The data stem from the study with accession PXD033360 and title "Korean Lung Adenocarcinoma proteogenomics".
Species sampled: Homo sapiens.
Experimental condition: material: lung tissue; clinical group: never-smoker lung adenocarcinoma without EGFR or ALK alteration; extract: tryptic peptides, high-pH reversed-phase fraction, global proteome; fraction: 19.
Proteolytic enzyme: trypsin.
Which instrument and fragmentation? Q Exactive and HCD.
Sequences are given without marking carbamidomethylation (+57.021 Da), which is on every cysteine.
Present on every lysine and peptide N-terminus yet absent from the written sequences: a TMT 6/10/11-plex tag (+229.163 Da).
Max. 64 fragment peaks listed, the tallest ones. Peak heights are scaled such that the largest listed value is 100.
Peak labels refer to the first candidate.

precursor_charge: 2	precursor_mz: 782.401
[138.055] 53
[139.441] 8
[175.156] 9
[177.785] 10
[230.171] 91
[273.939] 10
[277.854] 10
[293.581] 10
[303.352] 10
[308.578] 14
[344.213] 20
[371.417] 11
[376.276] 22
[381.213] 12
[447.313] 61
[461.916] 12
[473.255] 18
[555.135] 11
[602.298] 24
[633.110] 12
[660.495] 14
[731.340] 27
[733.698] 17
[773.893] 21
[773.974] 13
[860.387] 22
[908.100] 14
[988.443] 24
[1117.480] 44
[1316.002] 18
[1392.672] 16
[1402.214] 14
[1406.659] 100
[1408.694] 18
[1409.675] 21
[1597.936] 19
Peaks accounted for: 376.276 = y1 +K, 447.313 = y2 +A, 344.213 = b1 +N, 473.255 = b2 +E, 602.298 = b3 +E, 731.340 = b4 +E, 860.387 = b5 +E, 988.443 = b6 +Q, 1117.480 = b7 +E, 773.893 = parent-17(2+), 230.171 = tag ion
Top hit: NEEEEQEAK
Probability: 99%
Mods: only the fixed ones
Calculated mass: 1562.7830 Da
Measured neutral mass: 1562.787 Da
Stretches of unproven order: none